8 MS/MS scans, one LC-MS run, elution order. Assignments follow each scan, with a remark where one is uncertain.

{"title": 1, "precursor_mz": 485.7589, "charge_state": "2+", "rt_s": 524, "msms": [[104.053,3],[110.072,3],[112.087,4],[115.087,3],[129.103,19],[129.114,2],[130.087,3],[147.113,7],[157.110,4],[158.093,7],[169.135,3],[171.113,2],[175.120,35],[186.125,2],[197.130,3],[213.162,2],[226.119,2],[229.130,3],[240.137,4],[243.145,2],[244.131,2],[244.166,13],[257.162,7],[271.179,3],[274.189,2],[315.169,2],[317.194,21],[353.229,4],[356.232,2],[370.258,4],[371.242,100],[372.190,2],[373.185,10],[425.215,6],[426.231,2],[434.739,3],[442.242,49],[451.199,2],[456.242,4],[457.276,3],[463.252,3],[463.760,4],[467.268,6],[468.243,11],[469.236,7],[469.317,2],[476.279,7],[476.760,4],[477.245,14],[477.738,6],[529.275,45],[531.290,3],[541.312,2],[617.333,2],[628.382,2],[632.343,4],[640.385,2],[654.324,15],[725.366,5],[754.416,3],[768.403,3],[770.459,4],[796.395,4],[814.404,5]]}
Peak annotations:
175.120 → y1 +R
317.194 → y3 +AA
529.275 → y5 +PD
814.404 → y8 +GID
442.242 → b4
654.324 → b6 +PD
725.366 → b7 +A
796.395 → b8 +A
157.110 → y1-H2O
158.093 → y1-NH3
229.130 → y2-NH3
425.215 → b4-NH3
129.114 → a1
768.403 → a8
477.245 → p-NH3++
171.113 → int GI
112.087 → imm. R-NH3
Assignment: RGIDPDAAR (99%)
Precursor error: +4.2 ppm
Residues the ladder does not order: G2-D4, P5-D6

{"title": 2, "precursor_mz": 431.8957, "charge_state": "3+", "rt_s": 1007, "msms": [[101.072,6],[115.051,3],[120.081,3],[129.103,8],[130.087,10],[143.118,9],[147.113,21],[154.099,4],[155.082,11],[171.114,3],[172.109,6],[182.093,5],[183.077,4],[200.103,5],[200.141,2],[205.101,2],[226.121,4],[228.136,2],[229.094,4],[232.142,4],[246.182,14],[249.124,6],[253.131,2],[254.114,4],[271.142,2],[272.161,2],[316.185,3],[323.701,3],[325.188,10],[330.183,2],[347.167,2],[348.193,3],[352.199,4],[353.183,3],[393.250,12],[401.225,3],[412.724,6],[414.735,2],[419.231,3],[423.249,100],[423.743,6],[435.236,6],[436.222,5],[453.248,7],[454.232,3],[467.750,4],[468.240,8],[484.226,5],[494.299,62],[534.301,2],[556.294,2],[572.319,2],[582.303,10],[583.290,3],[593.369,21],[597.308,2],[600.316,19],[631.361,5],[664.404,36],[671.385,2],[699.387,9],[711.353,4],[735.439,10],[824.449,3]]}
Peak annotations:
232.142 → y2 +GR
347.167 → y3 +D
484.226 → y4 +H
597.308 → y5 +L
711.353 → y6 +N
824.449 → y7 +L
412.724 → y7++
115.051 → b2 +GG
229.094 → b3 +N
467.750 → y8-H2O++
468.240 → y8-NH3++
101.072 → imm. Q
Assignment: GGNIQLNLHDGR (90%)
Precursor error: +5.2 ppm
Residues the ladder does not order: I4-Q5, G11-R12
Another precursor seems to contribute: QAAVTFVK [z=2] - y1 147.113, b2 200.103, y2 246.182, b3 271.142, y3 393.250, y4 494.299, y5 593.369, y6 664.404, y7 735.439

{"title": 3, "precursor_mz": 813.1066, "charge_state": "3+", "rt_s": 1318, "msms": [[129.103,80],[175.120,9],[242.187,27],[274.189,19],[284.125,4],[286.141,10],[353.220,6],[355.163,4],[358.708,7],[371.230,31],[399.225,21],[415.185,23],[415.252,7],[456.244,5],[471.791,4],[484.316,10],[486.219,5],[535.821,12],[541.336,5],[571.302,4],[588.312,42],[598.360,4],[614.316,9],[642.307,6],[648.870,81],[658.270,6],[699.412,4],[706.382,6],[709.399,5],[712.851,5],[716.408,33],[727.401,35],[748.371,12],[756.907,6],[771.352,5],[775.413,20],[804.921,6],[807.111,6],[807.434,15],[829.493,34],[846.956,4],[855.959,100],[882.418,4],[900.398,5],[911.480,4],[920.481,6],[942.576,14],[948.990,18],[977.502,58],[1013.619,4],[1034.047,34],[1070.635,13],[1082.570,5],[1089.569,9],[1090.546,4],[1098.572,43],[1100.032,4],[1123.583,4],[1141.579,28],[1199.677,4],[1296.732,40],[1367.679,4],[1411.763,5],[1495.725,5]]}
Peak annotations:
175.120 → y1 +R
274.189 → y2 +V
588.312 → y5 +GQE
716.408 → y6 +K
358.708 → y6++
829.493 → y7 +I
415.252 → y7++
942.576 → y8 +I
471.791 → y8++
1013.619 → y9 +A
1070.635 → y10 +G
535.821 → y10++
1199.677 → y11 +E
1296.732 → y12 +P
648.870 → y12++
1411.763 → y13 +D
706.382 → y13++
756.907 → y14++ +T
807.434 → y15++ +T
855.959 → y16++ +P
920.481 → y17++ +E
948.990 → y18++ +G
977.502 → y19++ +G
1034.047 → y20++ +L
1098.572 → y21++ +E
775.413 → y22+++ +K
242.187 → b2 +IK
371.230 → b3 +E
484.316 → b4 +L
541.336 → b5 +G
598.360 → b6 +G
727.401 → b7 +E
1141.579 → b11
1367.679 → b13 +PE
712.851 → b14++ +G
1495.725 → b15 +A
748.371 → b15++
804.921 → b16++ +I
1082.570 → b21++
846.956 → y16-H2O++
911.480 → y17-H2O++
1089.569 → y21-H2O++
353.220 → b3-H2O
709.399 → b7-H2O
699.412 → a7
807.111 → p-H2O+++
284.125 → int GEP
355.163 → int PEGA
415.185 → int PTTD
Assignment: IKELGGEPTTDPEGAIIKGQEVR (99%)
Precursor error: +4.9 ppm
Residues the ladder does not order: G19-E21

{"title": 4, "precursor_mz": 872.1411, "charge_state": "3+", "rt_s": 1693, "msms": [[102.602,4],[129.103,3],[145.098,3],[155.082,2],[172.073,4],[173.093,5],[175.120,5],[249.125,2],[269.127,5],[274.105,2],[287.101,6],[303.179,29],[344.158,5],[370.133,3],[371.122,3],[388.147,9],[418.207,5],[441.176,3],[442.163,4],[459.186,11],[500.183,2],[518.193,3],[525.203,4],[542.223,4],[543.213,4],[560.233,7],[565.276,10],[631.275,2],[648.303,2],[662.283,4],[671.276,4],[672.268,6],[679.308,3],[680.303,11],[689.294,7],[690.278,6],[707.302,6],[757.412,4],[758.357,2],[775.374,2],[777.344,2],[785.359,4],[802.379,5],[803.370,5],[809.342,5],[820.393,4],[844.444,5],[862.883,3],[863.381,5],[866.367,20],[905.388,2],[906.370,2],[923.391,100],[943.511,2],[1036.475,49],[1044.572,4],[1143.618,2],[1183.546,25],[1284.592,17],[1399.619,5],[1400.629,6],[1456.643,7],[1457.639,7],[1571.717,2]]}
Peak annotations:
757.412 → y7
844.444 → y8 +S
943.511 → y9 +V
1044.572 → y10 +T
1143.618 → y11 +V
129.103 → y1-H2O
Assignment: MKEQVIDIATKDVVTVSPDTPISK (60%) or something unlisted (40%)
Another precursor seems to contribute: ATNGDTFLGGEDFDQR [z=2] - b2 173.093, y1 175.120, y2 303.179, b4 344.158, y3 418.207, b5 459.186, b6 560.233, y4 565.276, y5 680.303, b7 707.302, y6 809.342, y7 866.367, y8 923.391, y9 1036.475, y10 1183.546, y11 1284.592, y12 1399.619, y13 1456.643

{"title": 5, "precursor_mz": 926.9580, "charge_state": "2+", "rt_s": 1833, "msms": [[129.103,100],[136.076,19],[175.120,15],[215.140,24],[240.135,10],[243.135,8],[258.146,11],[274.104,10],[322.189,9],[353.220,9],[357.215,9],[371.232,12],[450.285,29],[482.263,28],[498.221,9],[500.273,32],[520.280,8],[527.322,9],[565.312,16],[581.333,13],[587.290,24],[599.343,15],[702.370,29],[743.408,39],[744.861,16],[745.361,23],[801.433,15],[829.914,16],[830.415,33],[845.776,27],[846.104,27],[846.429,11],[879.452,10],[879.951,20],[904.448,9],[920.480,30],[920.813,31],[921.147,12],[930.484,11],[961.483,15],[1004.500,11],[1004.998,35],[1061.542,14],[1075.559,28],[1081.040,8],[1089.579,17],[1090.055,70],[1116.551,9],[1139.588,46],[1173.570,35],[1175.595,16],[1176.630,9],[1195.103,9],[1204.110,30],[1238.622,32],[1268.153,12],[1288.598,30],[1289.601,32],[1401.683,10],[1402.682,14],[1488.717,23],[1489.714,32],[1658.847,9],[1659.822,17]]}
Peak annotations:
175.120 → y1 +R
743.408 → y7
1075.559 → y10 +FGQ
1238.622 → y11 +Y
243.135 → b2 +EL
498.221 → b5-H2O
215.140 → a2
136.076 → imm. Y
Assignment: ELTGDVYFGQPAGIETR (90%)
Precursor error: +0.6 ppm
Residues the ladder does not order: E1-L2, T3-V6, F8-Q10, P11-T16
Another precursor seems to contribute: ELKEVGLSYVGISLDGGEEVHDKFR [z=3] - y2 322.189, b3 371.232, y3 450.285, b4 500.273, y4 565.312, b5 599.343, y5 702.370, y7 930.484, y9 1116.551, y10 1173.570, y11 1288.598, y12 1401.683, y13 1488.717

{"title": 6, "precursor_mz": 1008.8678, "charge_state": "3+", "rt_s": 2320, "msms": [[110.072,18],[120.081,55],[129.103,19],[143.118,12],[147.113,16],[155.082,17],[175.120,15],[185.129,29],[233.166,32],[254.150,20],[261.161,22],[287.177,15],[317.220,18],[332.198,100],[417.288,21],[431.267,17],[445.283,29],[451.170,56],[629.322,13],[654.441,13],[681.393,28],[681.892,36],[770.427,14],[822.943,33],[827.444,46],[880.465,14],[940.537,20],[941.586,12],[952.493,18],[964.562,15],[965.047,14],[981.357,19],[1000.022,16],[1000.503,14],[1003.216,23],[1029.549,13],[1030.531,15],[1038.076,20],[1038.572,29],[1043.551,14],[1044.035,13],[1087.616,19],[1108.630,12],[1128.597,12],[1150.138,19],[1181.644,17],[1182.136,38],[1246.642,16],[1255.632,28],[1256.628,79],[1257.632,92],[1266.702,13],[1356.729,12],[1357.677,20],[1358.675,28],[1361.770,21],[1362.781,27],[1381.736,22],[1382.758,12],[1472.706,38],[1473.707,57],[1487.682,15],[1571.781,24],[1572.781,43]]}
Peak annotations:
147.113 → y1 +K
1108.630 → y9
1361.770 → y12 +PGV
681.393 → y12++
261.161 → b2 +FL
1257.632 → b11
629.322 → b11++
129.103 → y1-H2O
233.166 → a2
110.072 → imm. H
120.081 → imm. F
681.892 → y12++ M+1
1362.781 → y12 M+1
Assignment: FLSQPFHVAETFTGTPGVYVKLEDTIK (60%) or something unlisted (40%)
Another precursor seems to contribute: IAFIVDTPESEYYGIAVK [z=2] - b2 185.129, y3 317.220, b3 332.198, b4 445.283, y11 1255.632

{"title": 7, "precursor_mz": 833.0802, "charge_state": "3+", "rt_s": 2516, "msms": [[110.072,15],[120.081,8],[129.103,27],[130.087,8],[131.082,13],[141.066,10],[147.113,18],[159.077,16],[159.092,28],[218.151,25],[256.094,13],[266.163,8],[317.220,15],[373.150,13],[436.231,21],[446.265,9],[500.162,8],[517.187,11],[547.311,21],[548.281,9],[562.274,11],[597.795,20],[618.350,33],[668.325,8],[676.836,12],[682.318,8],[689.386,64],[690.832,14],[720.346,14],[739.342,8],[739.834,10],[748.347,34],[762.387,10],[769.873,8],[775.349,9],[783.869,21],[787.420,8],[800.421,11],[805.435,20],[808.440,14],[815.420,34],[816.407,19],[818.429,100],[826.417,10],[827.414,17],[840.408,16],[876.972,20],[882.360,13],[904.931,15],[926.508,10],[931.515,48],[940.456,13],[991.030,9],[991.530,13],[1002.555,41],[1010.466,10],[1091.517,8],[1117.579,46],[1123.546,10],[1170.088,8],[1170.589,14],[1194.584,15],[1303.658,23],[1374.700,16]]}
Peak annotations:
147.113 → y1 +K
218.151 → y2 +A
317.220 → y3 +V
446.265 → y4 +E
547.311 → y5 +T
618.350 → y6 +A
689.386 → y7 +A
818.429 → y8 +E
931.515 → y9 +L
1002.555 → y10 +A
1117.579 → y11 +D
1303.658 → y12 +W
1374.700 → y13 +A
808.440 → y15++ +KL
876.972 → y16++ +H
926.508 → y17++ +V
991.030 → y18++ +E
1170.088 → y21++ +DNE
159.077 → b2 +GT
517.187 → b5 +DNE
882.360 → b8 +EVH
1010.466 → b9 +K
1123.546 → b10 +L
562.274 → b10++
1194.584 → b11 +A
597.795 → b11++
690.832 → b12++ +W
748.347 → b13++ +D
783.869 → b14++ +A
840.408 → b15++ +L
904.931 → b16++ +E
940.456 → b17++ +A
129.103 → y1-H2O
130.087 → y1-NH3
800.421 → y8-H2O
141.066 → b2-H2O
256.094 → b3-H2O
500.162 → b5-NH3
682.318 → b12-NH3++
739.342 → b13-H2O++
739.834 → b13-NH3++
775.349 → b14-NH3++
131.082 → a2
827.414 → p-NH3+++
266.163 → int HK
373.150 → int AWD
110.072 → imm. H
159.092 → imm. W
991.530 → y18++ M+1
1170.589 → y21++ M+1
Assignment: GTDNEEVHKLAWDALEAATEVAK (99%)
Precursor error: +2.2 ppm
Residues the ladder does not order: G1-T2, D3-E5

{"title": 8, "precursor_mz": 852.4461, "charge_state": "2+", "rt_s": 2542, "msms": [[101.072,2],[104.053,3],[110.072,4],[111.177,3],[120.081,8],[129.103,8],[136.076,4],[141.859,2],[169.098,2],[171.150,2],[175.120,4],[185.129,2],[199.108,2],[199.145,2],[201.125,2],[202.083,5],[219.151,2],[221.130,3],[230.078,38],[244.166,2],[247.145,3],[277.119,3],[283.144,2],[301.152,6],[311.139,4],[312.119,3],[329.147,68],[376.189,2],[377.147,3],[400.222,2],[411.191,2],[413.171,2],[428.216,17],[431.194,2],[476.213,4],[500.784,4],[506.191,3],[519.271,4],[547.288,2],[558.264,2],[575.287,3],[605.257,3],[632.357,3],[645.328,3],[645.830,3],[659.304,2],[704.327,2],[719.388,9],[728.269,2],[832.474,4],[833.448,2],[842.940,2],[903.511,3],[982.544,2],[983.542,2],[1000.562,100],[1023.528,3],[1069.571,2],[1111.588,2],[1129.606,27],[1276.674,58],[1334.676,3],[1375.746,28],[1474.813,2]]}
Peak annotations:
175.120 → y1 +R
519.271 → y4 +SWA
632.357 → y5 +L
719.388 → y6 +S
832.474 → y7 +L
903.511 → y8 +A
1000.562 → y9 +P
500.784 → y9++
1129.606 → y10 +E
1276.674 → y11 +F
1375.746 → y12 +V
1474.813 → y13 +V
230.078 → b2 +ND
329.147 → b3 +V
428.216 → b4 +V
575.287 → b5 +F
704.327 → b6 +E
982.544 → y9-H2O
983.542 → y9-NH3
1111.588 → y10-H2O
311.139 → b3-H2O
312.119 → b3-NH3
411.191 → b4-NH3
558.264 → b5-NH3
202.083 → a2
301.152 → a3
400.222 → a4
547.288 → a5
169.098 → int PA
171.150 → int VV-CO
185.129 → int AL
199.145 → int VV
201.125 → int LS
219.151 → int VF-CO
247.145 → int VF
277.119 → int FE
376.189 → int VFE
120.081 → imm. F
Assignment: NDVVFEPALSLSWAR (99%)
Precursor error: +5.7 ppm
Residues the ladder does not order: N1-D2, S12-A14

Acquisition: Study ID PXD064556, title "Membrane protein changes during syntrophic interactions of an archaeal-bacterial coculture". Species in the dataset: Nitratidesulfovibrio vulgaris str. Hildenborough and Methanococcus maripaludis S2. Recorded for this sample: material: whole cells; medium: CCMA medium, anaerobic, 37 °C; time: stationary phase. The protease here was trypsin. The measurements used Orbitrap Exploris 480 as the mass spectrometer and HCD for fragmentation.